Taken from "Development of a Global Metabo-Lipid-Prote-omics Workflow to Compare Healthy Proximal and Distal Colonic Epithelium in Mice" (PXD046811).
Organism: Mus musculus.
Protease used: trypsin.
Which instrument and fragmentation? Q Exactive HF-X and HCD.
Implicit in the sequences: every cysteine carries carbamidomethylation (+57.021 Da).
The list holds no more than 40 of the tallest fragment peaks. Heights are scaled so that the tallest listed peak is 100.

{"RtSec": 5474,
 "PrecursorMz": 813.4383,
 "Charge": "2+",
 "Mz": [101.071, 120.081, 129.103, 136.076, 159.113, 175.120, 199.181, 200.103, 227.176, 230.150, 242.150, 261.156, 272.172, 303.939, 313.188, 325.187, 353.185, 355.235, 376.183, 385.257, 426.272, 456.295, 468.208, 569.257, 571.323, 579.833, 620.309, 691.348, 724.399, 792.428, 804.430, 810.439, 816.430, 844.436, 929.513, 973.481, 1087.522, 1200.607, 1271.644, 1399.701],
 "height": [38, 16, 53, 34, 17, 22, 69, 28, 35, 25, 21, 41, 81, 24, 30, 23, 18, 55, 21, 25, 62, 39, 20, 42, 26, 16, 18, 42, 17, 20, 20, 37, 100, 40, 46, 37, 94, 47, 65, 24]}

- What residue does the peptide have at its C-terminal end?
  Arginine (R).

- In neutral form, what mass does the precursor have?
  Multiplying (m/z − 1.00728) by 2 gives a neutral mass of 1624.862 Da.

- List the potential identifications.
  {"IIQALNECLDALPR": "very strong, 99%"}

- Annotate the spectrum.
  175.120 [y1+], 272.172 [y2+], 385.257 [y3+], 456.295 [y4+], 571.323 [y5+], 844.436 [y7+], 973.481 [y8+], 1087.522 [y9+], 1200.607 [y10+], 1271.644 [y11+], 1399.701 [y12+], 227.176 [b2+], 355.235 [b3+], 426.272 [b4+], 691.348 [y12-H2O++], 199.181 [a2+], 804.430 [p-H2O++], 200.103 [QA internal], 242.150 [IQ internal], 313.188 [IQA internal], 101.071 [immonium Q]

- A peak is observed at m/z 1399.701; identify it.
  m/z 1399.701 is labelled y12+, which refers to the last 12 residues (QALNECLDALPR), charge 1+.

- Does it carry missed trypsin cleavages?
  Missed cleavages: none.

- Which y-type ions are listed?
  y1, y2, y3, y4, y5, y7, y8, y9, y10, y11 and y12.

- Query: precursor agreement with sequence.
  +0.8 ppm, based on a calculated m/z of 813.4376.